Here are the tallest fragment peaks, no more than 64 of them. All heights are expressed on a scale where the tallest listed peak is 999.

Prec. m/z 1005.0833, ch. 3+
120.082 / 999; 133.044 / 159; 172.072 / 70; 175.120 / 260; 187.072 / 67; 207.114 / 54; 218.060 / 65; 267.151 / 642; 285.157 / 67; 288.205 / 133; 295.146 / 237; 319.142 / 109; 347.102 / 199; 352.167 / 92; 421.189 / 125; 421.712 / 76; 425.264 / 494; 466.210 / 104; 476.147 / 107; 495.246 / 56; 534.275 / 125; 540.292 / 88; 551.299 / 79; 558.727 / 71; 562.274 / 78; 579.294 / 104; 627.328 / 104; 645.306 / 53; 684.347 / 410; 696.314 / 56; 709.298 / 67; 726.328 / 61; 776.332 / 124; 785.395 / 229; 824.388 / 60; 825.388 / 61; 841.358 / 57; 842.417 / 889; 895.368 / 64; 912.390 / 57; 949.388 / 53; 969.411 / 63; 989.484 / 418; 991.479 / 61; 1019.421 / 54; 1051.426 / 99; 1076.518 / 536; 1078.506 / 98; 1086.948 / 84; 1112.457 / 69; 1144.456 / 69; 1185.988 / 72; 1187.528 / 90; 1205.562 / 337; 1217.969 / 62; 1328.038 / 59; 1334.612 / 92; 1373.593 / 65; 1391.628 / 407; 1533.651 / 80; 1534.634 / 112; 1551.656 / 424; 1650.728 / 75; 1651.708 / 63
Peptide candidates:
1. FFGNLM(+15.99)DAGM(+15.99)C(+57.02)SVC(+57.02)GEESFGTGSDHIR (confident, 99%)
PTMs: oxidation on M6, oxidation on M10, carbamidomethylation on C11 and carbamidomethylation on C14
Monoisotopic mass: 3012.2147 Da
Error: +4.4 ppm
Intensity explained: 91%
Cleavages seen: 24 of 26
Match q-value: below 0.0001
Precursor neutral mass: 3012.228 Da
Stretches of unproven order: C11-S12
Fragment annotation:
Imm-F	120.082
Imm-C(cam)	133.044
int(GN)	172.072
y1	175.120
int(DA)	187.072
int(C(+57.02)G)	218.060
a2	267.151
int(GNL)	285.157
y2	288.205
b2	295.146
int(FGN)	319.142
int(C(+57.02)GE)	347.102
b3	352.167
y8++	421.712
y3	425.264
b4	466.210
int(C(+57.02)GEE)	476.147
y9++	495.246
y4	540.292
a5	551.299
b5-NH3	562.274
b5	579.294
y5	627.328
y6	684.347
y13++	696.314
b6-NH3	709.298
b6	726.328
y14++	776.332
y7	785.395
y8-NH3	825.388
b7	841.358
y8	842.417
b8-NH3	895.368
b8	912.390
y17++	949.388
b9	969.411
y9	989.484
y19-CH4SO++	1019.421
y19++	1051.426
y10	1076.518
y20++	1086.948
y21-CH4SO++	1112.457
y21++	1144.456
y11	1205.562
y22++	1217.969
y12	1334.612
y13	1391.628
y14-H2O	1533.651
y14-NH3	1534.634
y14	1551.656
y15	1650.728

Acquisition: organism=Arabidopsis thaliana. Protein cleavage by trypsin. Note that the instrument was Q Exactive.